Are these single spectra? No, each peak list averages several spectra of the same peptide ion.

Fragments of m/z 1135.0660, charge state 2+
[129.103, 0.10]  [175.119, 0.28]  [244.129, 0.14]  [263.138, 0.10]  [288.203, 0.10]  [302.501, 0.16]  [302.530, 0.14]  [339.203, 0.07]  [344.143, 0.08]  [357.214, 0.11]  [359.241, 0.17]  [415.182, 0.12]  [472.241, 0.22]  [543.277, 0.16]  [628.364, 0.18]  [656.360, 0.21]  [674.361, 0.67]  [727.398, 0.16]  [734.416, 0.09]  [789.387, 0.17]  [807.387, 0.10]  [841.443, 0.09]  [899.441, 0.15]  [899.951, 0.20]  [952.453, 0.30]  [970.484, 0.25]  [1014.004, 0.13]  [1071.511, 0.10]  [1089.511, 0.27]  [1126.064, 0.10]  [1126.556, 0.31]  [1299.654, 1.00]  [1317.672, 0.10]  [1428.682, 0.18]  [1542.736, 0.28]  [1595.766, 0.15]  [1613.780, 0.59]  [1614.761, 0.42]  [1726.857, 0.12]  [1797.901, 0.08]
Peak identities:
y1 175.12
y2 288.20
y3 359.24
y5 674.36
y6 789.39
y7 952.45
y8 1089.51
y10 1299.65
y11 1428.68
y12 1542.74
y13 1613.78
y13++ 807.39
y14 1726.86
y15 1797.90
y15++ 899.44
b2 244.13
b3 357.21
b4 472.24
b5 543.28
b6 656.36
b7 727.40
b8 841.44
b9 970.48
b12 1317.67
b14 1595.77
y8-H2O 1071.51
b3-H2O 339.20
a6 628.36
precursor-H2O++ 1126.06
precursor-NH3++ 1126.56
internal-DLD 344.14
internal-DLDA 415.18
y15++ isotope 899.95
y13 isotope 1614.76
Proposed sequence: KDLDAIANEPLHYDWEALR [99%]
Modified residues: none
Bonds covered: 15 of 18
Residues the ladder does not order: K1-D2, P10-L11, W15-E16

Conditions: This sample is of Escherichia coli origin. Method used for fragmentation: HCD.